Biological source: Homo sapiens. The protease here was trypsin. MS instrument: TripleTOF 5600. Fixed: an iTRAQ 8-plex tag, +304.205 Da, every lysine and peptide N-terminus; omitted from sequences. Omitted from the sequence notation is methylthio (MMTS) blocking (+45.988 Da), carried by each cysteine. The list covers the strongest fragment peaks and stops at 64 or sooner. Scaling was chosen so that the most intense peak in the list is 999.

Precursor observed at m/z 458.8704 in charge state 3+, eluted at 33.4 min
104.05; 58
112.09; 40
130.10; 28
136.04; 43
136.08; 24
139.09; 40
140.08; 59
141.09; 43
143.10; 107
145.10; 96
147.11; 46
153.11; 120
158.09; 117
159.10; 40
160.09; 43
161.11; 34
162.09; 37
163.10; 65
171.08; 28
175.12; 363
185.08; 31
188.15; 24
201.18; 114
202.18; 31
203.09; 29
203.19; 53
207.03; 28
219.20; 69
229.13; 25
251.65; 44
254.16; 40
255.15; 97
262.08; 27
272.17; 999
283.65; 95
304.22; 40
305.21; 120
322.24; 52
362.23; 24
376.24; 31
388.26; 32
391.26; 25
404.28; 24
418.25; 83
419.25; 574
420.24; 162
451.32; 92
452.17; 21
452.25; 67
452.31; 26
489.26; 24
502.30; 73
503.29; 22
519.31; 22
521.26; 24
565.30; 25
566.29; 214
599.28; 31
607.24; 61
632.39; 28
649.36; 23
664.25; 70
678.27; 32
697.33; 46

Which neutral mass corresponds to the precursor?
Taking the proton mass 1.00728 off the m/z and then multiplying by 3 gives 1373.589 Da.

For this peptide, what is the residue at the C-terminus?
Arginine, symbol R.

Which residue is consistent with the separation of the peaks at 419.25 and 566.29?
Delta = 147.04; match: methionine (M) with oxidation (residue mass 147.04).

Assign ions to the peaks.
175.12 (y_1 +R) | 272.17 (y_2 +P) | 607.24 (y_5 +ACD) | 678.27 (y_6 +A) | 419.25 (b_1 +N) | 566.29 (b_2 +M[Oxidation]) | 697.33 (b_3 +M) | 254.16 (y_2-H2O) | 255.15 (y_2-NH3) | 502.30 (b_2-CH4SO) | 391.26 (a_1) | 203.09 (int. MA) | 104.05 (imm M) | 112.09 (imm R-NH3) | 305.21 (cleaved tag)

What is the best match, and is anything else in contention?
NM[Oxidation]MAACDPR
How sure: 0.98

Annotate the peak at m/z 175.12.
The peak at m/z 175.12 is y_1: the last residue (R), charge 1+.

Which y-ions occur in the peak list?
y1, y2, y5 and y6.

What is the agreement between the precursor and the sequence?
+1.9 ppm, based on a calculated m/z of 458.8695.

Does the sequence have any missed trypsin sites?
No, none.